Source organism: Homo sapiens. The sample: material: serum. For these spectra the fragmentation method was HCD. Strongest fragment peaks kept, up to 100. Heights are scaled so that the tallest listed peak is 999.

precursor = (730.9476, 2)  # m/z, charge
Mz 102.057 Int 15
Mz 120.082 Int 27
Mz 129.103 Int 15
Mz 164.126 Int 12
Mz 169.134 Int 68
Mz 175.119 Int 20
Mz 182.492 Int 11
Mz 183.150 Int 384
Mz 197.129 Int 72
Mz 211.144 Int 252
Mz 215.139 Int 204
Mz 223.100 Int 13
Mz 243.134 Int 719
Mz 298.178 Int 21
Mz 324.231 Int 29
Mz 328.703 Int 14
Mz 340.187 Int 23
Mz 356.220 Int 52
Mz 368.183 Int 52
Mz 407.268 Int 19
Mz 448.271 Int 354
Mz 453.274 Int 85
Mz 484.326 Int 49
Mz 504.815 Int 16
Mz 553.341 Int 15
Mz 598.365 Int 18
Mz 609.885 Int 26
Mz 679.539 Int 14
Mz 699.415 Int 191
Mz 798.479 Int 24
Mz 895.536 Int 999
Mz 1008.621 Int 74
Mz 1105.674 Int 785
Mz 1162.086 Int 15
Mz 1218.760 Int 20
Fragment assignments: 102.057: imm(E), 169.134: internal PV-CO, 175.119: y1, 183.150: internal IP-CO, 197.129: internal PV, 211.144: internal IP, 215.139: a2, 243.134: b2, 298.178: internal PVT, 324.231: internal IPL, 340.187: internal EIP, 356.220: b3, 407.268: internal PLPV, 448.271: y8^2+, 453.274: b4, 484.326: y4, 504.815: y9^2+, 553.341: y10^2+, 598.365: y5, 609.885: y11^2+, 699.415: y6, 798.479: y7, 895.536: y8, 1008.621: y9, 1105.674: y10, 1218.760: y11
Interpretation: LEIPLPVTNPIVR
Conf.: 99%
Modified residues: none
Elemental formula: C68H117N17O18
Calculated mass: 1459.8762 Da
Precursor error: +3.0 ppm
Intensity explained: 96%
Observed mass: 1459.881 Da